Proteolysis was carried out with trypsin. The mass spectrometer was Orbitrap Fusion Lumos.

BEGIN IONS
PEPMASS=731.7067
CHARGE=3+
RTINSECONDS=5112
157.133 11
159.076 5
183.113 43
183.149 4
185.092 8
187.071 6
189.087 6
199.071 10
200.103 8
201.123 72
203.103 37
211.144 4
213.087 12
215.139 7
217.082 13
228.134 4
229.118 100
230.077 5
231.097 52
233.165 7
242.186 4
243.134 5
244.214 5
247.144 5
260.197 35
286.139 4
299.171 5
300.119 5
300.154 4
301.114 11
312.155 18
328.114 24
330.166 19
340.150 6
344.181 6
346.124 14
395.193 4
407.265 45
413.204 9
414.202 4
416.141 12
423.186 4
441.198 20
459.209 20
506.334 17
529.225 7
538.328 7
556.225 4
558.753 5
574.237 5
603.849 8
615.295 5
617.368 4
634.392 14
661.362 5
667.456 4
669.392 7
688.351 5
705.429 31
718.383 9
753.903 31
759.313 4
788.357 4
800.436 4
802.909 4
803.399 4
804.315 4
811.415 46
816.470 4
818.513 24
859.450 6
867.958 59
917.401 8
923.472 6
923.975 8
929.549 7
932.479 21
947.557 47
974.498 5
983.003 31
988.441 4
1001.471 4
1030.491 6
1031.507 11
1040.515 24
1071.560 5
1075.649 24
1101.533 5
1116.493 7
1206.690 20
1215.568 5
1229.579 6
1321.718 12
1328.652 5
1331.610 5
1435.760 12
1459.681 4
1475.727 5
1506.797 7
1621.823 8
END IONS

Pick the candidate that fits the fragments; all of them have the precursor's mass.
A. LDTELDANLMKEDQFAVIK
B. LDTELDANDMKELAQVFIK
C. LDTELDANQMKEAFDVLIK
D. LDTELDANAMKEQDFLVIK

B fits best.

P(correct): 99%
Ions assigned:
159.076: DA-CO internal
187.071: DA internal
189.087: DT-CO internal
199.071: DT-H2O internal
200.103: AQ internal
201.123: a2+
203.103: TE-CO internal
213.087: TE-H2O internal
215.139: EL-CO internal
217.082: DT internal
228.134: QV internal
229.118: b2+
230.077: ND internal
231.097: TE internal
242.186: y2-H2O+
243.134: EL internal
247.144: VF internal
260.197: y2+
299.171: AQV internal
300.154: LDA internal
301.114: DAN internal
312.155: b3-H2O+
328.114: DTE-H2O internal
330.166: b3+
344.181: TEL internal
346.124: DTE internal
407.265: y3+
416.141: DAND internal
441.198: b4-H2O+
459.209: b4+
506.334: y4+
538.328: y9++
603.849: y10++
617.368: y5-NH3+
634.392: y5+
661.362: y11++
705.429: y6+
718.383: y12++
753.903: y13++
802.909: y14-NH3++
811.415: y14++
818.513: y7+
859.450: y15-NH3++
867.958: y15++
923.472: y16-H2O++
923.975: y16-H2O++ isotope
929.549: y8-H2O+
932.479: y16++
947.557: y8+
974.498: y17-NH3++
983.003: y17++
1031.507: y18-H2O++
1040.515: y18++
1075.649: y9+
1206.690: y10+
1321.718: y11+
1435.760: y12+
1506.797: y13+
1621.823: y14+